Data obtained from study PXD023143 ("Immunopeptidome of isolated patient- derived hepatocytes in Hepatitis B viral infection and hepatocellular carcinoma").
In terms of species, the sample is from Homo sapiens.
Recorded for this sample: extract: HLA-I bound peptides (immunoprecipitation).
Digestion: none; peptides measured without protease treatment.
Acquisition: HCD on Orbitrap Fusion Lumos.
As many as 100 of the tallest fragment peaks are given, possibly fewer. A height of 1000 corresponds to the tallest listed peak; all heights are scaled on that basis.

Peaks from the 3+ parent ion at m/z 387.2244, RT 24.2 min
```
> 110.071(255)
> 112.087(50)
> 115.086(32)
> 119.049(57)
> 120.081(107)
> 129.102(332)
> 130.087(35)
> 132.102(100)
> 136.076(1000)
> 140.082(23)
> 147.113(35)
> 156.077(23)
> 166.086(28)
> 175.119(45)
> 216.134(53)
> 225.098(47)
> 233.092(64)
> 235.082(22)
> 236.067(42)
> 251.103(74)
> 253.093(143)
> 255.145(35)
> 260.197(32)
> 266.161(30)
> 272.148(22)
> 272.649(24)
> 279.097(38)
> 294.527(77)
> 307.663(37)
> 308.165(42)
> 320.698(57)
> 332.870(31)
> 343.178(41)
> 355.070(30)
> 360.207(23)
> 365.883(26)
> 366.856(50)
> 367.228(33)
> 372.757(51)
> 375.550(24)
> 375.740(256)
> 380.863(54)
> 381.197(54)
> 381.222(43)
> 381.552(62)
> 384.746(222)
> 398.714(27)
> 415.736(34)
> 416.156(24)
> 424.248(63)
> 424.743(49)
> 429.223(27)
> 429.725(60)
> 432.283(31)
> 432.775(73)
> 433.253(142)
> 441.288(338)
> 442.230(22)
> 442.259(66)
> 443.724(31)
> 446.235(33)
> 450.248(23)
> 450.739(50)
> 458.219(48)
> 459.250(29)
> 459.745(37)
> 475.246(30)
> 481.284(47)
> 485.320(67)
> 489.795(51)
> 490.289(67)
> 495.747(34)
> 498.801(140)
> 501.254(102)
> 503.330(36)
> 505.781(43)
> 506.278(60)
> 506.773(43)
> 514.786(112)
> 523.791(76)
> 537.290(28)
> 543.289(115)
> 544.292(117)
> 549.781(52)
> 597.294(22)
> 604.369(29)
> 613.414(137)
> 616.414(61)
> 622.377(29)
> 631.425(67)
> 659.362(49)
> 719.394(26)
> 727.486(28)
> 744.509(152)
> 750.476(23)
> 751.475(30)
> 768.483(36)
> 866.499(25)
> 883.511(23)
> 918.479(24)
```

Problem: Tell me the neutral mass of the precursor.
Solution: Using (m/z − 1.00728) × 3, the mass is 1158.651 Da.

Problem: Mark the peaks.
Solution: y1 (132.102), y2 (260.197), y5 (616.414), y6 (744.509), y6²⁺ (372.757), y7²⁺ (441.288), y7³⁺ (294.527), y8²⁺ (498.801), y8³⁺ (332.870), b2 (279.097), b3 (416.156), b7²⁺ (450.739), b8²⁺ (514.786), y6-NH3 (727.486), y7-H2O²⁺ (432.283), y7-NH3²⁺ (432.775), y8-H2O²⁺ (489.795), y8-NH3²⁺ (490.289), b8-H2O²⁺ (505.781), a2 (251.103), precursor-H2O³⁺ (381.222), precursor-NH3³⁺ (381.552), SK internal (216.134), DH-CO internal (225.098), DH internal (253.093), HK internal (266.161), KRIS internal (485.320), DHKR internal (537.290), imm(H) (110.071), imm(R-NH3) (112.087), imm(Y) (136.076)

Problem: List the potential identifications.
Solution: YDHKRISKL 0.99